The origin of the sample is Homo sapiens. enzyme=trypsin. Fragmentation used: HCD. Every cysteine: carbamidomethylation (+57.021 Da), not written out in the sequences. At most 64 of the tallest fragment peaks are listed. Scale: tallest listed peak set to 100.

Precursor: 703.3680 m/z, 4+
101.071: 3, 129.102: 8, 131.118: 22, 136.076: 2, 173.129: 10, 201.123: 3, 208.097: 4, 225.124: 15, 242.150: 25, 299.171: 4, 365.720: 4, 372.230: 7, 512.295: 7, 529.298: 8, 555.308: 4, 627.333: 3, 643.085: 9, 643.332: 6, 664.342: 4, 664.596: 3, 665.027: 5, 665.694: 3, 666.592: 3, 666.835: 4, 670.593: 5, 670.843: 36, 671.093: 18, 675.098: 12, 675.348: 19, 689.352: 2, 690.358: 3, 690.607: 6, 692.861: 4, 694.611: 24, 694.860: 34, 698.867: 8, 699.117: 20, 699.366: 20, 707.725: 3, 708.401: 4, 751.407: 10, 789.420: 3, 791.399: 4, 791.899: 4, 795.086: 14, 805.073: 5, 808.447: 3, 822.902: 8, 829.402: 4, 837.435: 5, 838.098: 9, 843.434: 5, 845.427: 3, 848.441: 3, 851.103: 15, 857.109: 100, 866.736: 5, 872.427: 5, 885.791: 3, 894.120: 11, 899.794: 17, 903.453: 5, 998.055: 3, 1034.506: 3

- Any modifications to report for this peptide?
  No.

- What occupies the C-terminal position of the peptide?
  R (arginine).

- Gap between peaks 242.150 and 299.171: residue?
  Gap: 57.021 | Match: glycine (G) | Residue mass: 57.021

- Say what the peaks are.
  [(101.071, "Imm-Q"), (173.129, "internal LS-CO"), (201.123, "internal LS"), (225.124, "b2-NH3"), (242.150, "b2"), (299.171, "b3"), (372.230, "y6 2+"), (512.295, "y12 3+"), (555.308, "y13 3+"), (627.333, "y15 3+"), (643.085, "y21 4+"), (643.332, "y21 4+ isotope"), (665.027, "y16 3+"), (675.098, "y22 4+"), (675.348, "y22 4+ isotope"), (698.867, "precursor-H2O 4+"), (699.117, "precursor-NH3 4+"), (699.366, "precursor-NH3 4+ isotope"), (707.725, "y17 3+"), (751.407, "y18 3+"), (795.086, "y19 3+"), (838.098, "y20 3+"), (857.109, "y21 3+"), (899.794, "y22 3+"), (1034.506, "b17 2+")]

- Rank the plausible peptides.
  LQGEMMKLSEENRHLRDEGLRLR
Confidence: firm
Lower-ranked matches: none